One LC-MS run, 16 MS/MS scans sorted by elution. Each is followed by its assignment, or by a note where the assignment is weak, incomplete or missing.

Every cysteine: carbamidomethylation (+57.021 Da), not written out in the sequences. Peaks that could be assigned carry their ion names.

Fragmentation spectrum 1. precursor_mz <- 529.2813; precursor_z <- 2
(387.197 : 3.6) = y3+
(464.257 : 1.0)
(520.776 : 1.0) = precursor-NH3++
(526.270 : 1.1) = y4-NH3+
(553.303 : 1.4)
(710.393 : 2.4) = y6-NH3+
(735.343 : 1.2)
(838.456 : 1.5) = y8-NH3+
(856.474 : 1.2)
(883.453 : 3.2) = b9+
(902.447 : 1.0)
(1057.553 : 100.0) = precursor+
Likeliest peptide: MAGAALRPDR
Est. probability: 60%

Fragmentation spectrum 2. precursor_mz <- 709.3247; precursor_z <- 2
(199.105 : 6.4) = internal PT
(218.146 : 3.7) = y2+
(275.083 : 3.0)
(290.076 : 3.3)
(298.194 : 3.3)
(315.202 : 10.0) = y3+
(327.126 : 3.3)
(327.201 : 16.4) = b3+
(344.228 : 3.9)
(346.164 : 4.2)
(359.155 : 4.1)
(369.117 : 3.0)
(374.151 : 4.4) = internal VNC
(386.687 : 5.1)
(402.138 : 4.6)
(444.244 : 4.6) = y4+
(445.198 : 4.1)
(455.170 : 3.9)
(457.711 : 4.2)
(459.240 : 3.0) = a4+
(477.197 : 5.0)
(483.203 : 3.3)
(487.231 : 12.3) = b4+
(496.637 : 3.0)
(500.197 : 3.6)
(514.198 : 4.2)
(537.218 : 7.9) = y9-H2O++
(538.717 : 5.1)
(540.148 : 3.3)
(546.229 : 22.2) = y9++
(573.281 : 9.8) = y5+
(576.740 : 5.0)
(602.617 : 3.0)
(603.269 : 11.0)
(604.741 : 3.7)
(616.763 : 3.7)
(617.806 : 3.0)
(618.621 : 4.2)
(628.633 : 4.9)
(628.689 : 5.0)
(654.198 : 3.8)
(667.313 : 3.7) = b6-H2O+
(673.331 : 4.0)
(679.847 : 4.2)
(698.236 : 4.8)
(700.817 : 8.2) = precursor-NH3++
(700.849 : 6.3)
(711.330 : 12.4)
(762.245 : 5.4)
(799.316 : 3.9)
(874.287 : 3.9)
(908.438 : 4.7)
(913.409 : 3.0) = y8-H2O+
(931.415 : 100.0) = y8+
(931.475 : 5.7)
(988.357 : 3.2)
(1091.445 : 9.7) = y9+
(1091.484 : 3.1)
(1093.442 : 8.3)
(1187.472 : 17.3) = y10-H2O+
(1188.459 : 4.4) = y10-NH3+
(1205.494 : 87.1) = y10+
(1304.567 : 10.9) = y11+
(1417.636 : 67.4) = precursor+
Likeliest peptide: LVNCPTCEEPAK
Est. probability: 99%

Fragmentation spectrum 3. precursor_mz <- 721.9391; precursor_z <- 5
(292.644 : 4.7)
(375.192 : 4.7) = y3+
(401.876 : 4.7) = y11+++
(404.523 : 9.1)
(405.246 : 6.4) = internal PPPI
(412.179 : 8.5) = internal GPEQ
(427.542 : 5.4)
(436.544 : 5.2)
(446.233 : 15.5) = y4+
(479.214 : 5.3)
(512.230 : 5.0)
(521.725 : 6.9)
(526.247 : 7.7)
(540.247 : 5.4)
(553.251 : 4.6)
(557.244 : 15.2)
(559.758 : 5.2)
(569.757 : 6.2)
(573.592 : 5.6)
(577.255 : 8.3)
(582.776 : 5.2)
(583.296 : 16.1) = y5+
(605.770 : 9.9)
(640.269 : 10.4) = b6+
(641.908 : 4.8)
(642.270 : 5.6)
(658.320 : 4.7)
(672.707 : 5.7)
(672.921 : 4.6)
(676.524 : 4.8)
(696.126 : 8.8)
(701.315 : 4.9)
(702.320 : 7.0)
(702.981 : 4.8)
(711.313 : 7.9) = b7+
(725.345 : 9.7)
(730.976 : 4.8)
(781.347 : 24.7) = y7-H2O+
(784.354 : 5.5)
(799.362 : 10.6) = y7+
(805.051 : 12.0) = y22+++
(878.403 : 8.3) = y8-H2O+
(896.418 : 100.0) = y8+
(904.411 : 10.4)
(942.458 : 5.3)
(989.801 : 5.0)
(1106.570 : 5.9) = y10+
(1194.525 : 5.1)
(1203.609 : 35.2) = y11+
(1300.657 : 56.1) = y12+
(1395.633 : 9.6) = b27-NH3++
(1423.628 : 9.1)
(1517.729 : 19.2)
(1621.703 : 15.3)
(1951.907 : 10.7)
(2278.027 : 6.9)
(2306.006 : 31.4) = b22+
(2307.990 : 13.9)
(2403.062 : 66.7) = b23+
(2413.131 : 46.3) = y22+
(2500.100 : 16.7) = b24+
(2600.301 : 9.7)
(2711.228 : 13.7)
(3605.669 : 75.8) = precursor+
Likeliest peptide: MPGPEQAAPQADPHAGHHMHHAPPPIPTDHAAER
Est. probability: 90%

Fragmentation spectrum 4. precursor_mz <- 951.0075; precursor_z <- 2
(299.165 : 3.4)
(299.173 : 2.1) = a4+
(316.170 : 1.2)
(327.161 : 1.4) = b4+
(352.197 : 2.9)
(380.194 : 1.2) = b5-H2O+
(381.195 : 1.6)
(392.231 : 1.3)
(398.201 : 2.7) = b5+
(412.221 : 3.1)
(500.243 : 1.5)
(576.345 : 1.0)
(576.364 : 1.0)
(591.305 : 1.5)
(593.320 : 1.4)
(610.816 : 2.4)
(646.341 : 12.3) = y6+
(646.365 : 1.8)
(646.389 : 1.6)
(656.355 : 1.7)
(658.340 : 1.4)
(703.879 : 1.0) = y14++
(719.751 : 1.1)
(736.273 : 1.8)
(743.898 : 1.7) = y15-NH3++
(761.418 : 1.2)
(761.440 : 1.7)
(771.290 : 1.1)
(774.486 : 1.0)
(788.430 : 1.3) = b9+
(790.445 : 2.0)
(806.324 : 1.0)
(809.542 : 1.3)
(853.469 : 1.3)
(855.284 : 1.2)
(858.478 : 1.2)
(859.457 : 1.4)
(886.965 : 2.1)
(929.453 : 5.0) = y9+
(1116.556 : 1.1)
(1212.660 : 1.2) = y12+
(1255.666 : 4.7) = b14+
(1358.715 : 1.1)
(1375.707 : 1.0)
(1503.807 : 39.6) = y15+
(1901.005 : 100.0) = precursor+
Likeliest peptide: APASAPPPVLAPADPHAGHK
Est. probability: 90%

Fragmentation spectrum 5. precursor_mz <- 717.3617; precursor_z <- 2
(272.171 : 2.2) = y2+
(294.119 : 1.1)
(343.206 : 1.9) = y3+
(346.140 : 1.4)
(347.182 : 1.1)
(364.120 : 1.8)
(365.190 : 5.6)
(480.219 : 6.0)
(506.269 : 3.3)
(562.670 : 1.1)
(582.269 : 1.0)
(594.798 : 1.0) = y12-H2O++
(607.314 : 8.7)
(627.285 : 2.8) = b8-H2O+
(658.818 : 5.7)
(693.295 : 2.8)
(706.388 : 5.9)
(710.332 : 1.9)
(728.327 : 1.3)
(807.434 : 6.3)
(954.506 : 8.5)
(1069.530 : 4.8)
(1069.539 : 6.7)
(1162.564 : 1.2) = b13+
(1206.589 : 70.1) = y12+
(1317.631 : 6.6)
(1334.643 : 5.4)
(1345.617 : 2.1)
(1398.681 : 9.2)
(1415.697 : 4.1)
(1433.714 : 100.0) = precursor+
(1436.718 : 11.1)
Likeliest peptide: AGVAAGMSIDAFAPR
Est. probability: 60%

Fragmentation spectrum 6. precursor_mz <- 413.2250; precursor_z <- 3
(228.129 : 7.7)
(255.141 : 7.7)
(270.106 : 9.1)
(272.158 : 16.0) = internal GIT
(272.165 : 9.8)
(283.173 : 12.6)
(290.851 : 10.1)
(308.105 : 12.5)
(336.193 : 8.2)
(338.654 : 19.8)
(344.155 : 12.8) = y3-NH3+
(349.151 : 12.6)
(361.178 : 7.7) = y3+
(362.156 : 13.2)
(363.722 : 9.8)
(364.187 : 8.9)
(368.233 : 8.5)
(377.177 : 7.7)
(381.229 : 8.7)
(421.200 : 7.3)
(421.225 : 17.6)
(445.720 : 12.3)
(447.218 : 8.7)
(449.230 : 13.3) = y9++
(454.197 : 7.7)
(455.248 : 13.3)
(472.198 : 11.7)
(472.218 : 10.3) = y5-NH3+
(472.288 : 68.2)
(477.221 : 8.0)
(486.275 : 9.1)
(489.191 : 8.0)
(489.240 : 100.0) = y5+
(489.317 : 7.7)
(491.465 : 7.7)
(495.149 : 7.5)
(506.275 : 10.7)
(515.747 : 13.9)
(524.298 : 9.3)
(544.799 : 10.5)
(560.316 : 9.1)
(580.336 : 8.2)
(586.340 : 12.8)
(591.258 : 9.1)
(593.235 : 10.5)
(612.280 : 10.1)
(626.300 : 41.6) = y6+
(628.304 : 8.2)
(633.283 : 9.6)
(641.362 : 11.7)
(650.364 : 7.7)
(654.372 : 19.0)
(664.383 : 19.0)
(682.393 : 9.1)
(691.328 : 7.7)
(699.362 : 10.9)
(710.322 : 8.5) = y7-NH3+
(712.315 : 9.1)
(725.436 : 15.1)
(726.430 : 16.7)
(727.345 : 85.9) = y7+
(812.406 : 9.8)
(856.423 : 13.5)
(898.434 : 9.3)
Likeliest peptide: NLLGITHGAGER
Est. probability: 90%

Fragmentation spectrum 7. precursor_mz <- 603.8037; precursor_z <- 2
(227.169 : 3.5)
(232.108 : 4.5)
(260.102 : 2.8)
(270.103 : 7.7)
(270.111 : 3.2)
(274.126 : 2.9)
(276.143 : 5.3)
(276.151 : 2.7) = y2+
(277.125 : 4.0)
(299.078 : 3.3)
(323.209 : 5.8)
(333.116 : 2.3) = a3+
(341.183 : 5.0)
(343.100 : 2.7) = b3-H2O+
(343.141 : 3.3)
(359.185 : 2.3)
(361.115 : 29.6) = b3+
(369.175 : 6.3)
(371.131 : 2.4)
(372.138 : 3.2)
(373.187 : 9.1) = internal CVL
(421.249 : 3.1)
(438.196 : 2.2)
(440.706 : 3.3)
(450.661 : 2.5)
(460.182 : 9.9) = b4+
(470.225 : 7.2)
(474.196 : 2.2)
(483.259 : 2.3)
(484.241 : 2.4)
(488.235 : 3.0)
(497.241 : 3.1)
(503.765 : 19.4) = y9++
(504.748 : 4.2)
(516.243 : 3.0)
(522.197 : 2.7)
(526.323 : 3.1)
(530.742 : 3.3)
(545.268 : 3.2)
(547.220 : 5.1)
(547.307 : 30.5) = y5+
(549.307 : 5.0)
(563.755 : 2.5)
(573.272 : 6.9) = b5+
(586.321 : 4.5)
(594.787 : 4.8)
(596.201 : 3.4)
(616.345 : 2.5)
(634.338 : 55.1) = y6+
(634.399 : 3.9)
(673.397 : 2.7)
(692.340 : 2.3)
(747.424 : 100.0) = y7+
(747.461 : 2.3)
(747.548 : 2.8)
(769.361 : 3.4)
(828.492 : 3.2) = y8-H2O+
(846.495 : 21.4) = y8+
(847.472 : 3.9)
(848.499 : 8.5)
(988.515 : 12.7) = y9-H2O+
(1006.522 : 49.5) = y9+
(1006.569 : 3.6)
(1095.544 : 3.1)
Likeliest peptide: AECVLSGTLEK
Est. probability: 99%

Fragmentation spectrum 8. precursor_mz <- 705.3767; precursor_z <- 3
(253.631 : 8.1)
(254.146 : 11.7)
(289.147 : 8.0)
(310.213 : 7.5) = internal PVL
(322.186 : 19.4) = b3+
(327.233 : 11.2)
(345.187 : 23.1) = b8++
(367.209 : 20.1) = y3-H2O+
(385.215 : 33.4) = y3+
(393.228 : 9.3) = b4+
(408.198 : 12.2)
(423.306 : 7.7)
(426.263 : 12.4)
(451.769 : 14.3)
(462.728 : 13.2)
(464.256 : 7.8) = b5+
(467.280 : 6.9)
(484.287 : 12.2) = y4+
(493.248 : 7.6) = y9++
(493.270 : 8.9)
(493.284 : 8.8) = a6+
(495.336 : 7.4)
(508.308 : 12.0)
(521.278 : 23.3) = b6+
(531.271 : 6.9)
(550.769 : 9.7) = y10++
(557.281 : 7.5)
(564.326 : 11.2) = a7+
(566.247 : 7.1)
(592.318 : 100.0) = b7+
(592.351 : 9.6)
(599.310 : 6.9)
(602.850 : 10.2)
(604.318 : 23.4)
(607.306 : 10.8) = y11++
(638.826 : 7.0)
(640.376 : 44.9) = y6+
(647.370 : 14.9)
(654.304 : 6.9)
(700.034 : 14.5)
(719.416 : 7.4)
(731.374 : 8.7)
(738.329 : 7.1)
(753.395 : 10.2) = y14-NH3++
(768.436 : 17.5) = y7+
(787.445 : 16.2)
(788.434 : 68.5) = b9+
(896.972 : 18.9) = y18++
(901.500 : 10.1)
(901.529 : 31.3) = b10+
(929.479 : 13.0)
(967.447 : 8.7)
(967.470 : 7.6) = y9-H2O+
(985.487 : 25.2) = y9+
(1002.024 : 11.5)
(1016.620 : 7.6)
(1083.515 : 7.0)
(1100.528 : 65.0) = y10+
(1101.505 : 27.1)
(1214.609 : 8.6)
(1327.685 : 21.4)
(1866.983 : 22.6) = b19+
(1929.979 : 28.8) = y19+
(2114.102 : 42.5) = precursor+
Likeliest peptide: LAHAAGAPVLLDGCQGVVHTK
Est. probability: 99%

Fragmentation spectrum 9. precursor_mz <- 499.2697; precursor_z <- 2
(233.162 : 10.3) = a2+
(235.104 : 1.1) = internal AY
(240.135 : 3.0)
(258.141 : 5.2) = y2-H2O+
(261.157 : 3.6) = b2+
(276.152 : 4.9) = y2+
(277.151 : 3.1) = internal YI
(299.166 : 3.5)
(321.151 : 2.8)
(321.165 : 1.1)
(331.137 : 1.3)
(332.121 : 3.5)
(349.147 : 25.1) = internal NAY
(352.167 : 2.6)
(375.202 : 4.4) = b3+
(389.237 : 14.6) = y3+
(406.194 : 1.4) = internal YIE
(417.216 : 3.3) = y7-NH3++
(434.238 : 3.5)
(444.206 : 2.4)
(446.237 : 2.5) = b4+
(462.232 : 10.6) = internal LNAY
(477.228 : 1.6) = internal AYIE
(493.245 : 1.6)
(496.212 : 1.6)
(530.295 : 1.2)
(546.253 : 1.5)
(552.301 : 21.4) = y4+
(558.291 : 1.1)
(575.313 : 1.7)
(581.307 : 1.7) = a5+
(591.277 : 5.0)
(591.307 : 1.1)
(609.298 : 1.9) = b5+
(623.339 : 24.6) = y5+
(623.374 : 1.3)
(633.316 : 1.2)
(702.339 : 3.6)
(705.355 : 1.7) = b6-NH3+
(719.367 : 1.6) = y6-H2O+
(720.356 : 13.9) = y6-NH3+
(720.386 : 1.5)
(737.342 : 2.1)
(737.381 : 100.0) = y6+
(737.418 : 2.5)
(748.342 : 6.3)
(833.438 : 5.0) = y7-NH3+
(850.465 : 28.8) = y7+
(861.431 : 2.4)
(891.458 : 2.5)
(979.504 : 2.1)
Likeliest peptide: FLNAYIEK
Est. probability: 99%

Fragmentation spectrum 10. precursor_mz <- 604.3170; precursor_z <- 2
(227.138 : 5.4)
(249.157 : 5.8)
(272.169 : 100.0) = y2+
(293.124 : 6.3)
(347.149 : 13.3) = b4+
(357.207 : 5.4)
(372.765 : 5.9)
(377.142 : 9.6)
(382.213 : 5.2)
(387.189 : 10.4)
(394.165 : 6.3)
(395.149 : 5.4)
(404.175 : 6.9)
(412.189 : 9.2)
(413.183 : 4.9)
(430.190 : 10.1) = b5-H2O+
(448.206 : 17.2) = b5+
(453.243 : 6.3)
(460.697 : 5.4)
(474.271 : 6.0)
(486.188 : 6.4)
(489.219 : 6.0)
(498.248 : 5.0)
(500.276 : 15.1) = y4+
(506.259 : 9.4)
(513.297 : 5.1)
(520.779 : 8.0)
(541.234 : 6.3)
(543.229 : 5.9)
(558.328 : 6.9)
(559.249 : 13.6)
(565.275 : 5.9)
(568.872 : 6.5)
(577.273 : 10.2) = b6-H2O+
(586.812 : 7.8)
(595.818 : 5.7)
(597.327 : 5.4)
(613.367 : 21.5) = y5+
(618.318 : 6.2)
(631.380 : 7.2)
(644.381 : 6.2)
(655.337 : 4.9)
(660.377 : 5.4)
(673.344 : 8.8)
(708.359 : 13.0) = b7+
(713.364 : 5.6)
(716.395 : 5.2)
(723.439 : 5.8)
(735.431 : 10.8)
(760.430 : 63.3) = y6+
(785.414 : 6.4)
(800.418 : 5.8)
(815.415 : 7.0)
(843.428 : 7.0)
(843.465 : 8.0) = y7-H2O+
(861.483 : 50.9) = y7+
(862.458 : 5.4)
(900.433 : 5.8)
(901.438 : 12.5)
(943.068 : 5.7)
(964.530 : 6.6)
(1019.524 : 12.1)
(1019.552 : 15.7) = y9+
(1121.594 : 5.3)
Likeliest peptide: STGTTFIIDPR
Est. probability: 99%

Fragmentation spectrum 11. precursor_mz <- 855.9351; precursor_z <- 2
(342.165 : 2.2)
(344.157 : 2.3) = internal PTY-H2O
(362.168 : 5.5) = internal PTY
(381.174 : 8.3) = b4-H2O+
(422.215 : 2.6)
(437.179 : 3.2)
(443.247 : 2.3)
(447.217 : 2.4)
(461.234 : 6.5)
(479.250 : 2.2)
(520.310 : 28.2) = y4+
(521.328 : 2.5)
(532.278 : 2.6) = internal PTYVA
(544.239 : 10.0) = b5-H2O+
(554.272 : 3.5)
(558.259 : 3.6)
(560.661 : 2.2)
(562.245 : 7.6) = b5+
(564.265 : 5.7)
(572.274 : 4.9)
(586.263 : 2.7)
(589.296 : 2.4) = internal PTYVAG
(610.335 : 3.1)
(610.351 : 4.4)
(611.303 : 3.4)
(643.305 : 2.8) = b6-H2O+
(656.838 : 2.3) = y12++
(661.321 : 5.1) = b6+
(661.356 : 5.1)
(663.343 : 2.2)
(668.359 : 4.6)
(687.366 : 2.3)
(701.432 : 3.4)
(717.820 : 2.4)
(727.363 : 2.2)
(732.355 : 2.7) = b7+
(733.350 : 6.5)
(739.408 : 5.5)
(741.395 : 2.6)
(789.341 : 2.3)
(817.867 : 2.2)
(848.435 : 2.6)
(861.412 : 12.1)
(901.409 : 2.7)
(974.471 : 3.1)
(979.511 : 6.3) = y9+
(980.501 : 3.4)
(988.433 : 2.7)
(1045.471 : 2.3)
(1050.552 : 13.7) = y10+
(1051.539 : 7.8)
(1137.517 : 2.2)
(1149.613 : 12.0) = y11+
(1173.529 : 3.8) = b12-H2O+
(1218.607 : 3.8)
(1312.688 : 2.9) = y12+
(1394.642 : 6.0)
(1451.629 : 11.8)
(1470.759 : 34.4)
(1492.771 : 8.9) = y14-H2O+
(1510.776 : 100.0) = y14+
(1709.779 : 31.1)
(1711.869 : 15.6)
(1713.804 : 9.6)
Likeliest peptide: AEPTYVAGDTSVPYLK
Est. probability: 90%

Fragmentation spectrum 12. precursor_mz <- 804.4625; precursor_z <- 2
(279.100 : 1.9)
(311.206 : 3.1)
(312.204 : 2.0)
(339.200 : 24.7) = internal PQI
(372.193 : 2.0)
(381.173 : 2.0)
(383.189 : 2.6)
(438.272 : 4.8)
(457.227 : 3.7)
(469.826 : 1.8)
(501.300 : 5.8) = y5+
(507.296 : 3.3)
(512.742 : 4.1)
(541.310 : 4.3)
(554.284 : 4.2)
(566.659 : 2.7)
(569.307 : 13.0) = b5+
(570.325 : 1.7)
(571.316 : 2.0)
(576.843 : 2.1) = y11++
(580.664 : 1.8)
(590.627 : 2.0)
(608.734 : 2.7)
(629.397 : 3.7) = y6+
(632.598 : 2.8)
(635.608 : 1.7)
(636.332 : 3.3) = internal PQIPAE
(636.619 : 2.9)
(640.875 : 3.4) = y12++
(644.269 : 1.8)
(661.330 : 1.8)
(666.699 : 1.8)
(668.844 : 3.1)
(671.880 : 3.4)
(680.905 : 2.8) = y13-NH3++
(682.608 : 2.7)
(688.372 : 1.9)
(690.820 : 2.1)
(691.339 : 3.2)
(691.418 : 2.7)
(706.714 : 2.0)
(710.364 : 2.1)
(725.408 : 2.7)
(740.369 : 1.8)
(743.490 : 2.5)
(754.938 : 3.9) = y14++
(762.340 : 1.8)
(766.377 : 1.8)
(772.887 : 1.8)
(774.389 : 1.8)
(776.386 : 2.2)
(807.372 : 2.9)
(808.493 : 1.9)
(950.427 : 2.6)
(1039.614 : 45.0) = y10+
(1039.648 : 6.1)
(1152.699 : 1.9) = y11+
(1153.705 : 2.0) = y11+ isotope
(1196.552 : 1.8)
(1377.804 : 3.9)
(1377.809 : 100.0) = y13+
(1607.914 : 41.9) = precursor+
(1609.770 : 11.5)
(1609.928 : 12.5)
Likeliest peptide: VMPQIPAELKPAVSK
Est. probability: 99%

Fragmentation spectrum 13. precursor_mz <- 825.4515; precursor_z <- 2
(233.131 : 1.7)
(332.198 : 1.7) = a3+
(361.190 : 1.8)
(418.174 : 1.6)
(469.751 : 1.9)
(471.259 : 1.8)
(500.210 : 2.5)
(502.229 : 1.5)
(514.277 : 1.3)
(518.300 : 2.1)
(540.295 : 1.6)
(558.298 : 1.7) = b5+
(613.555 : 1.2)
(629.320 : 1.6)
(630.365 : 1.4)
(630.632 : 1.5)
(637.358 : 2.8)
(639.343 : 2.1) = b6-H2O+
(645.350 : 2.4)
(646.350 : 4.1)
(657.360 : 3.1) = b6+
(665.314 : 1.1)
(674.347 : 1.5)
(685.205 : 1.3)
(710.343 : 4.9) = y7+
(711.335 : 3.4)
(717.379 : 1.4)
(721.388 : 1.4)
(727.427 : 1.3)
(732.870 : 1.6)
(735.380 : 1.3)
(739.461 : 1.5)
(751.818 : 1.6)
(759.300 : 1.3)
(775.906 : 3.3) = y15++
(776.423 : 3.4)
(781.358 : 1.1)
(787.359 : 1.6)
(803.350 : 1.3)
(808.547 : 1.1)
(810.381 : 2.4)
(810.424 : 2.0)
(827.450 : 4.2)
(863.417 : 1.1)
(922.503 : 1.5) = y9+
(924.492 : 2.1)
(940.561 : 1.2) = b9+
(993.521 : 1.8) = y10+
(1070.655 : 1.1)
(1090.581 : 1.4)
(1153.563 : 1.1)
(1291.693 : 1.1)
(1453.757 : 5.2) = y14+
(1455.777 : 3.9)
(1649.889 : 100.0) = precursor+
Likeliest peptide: VPYPTVALVGYTNAGK
Est. probability: 90%

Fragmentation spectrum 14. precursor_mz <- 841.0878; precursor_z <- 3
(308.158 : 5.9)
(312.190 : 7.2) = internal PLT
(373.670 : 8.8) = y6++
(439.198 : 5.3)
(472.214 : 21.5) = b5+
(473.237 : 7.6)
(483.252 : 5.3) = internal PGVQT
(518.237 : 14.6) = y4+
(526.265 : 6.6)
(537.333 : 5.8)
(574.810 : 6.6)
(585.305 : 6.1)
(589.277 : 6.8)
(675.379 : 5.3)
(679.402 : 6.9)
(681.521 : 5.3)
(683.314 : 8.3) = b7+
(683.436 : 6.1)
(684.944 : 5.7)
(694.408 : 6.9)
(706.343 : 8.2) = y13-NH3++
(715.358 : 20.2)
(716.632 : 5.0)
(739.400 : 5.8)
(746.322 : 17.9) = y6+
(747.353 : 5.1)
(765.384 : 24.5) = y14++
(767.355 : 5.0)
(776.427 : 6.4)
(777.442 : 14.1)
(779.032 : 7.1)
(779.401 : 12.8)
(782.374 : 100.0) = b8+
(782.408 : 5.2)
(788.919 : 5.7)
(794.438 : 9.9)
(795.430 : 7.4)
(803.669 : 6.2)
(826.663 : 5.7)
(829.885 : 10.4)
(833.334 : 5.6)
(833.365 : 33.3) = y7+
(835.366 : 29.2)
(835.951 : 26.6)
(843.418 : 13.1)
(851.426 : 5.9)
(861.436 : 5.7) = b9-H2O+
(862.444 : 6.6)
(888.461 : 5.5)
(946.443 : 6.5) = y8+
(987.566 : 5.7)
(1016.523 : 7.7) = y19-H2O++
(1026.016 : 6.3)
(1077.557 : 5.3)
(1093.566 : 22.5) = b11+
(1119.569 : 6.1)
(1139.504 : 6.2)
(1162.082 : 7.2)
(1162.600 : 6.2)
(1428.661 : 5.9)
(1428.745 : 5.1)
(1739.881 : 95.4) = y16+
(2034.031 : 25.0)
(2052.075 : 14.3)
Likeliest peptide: AQSNAPNVPLTPGVQTISPMPMDR
Est. probability: 90%

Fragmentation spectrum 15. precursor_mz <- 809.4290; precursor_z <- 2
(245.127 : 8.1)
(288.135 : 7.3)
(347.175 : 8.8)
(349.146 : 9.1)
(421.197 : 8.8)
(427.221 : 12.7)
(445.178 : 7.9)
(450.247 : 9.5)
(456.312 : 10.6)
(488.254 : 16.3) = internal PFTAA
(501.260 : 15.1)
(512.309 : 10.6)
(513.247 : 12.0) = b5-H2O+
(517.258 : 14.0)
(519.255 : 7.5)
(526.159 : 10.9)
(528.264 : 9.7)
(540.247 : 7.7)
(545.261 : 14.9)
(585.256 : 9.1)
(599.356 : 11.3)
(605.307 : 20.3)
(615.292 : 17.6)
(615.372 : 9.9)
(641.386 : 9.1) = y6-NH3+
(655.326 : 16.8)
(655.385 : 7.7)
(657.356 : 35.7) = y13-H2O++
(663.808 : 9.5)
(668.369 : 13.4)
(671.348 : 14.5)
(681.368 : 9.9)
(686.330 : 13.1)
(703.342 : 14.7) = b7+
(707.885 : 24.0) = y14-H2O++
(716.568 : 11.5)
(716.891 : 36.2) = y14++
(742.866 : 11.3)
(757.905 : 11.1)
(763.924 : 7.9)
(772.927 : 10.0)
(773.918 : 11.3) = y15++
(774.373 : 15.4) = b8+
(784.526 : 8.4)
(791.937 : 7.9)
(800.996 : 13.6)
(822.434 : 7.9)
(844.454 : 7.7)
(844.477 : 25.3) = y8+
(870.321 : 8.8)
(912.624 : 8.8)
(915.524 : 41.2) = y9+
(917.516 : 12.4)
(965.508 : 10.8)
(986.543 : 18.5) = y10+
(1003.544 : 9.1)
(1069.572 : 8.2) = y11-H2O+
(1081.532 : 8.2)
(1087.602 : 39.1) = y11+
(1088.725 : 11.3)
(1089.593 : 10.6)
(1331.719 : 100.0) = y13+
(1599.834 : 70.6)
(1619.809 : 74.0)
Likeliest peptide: ANTPFTAAADIDLAVK
Est. probability: 90%

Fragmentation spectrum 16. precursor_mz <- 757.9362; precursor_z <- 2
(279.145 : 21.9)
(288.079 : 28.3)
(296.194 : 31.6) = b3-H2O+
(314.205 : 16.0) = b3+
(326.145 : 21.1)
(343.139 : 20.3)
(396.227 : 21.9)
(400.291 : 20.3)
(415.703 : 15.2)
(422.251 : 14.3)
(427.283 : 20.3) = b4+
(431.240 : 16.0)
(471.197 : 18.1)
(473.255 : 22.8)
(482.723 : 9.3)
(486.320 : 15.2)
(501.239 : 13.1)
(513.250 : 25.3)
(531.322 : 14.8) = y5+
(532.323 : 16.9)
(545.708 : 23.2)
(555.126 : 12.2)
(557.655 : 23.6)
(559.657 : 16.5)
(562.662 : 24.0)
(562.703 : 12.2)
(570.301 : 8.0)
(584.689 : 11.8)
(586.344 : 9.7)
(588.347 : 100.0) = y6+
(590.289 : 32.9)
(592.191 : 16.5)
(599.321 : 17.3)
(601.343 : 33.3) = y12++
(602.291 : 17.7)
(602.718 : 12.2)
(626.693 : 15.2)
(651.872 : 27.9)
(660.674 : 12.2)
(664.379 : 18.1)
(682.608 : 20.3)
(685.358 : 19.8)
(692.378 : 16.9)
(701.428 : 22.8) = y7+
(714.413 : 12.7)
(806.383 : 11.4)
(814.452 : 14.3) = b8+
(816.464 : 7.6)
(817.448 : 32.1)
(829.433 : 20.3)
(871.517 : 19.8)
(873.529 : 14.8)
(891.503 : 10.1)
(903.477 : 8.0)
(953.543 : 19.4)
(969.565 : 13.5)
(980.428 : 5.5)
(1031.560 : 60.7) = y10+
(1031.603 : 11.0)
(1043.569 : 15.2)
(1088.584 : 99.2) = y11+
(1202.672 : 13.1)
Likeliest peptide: LTVIGCGLIGGSVIR
Est. probability: 90%

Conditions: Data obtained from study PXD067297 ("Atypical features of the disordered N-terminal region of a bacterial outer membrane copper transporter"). This one is from Caulobacter vibrioides NA1000. Sample details: strain: NA1000; medium: PYE. Protease for the digest: trypsin. The instrument was timsTOF Pro.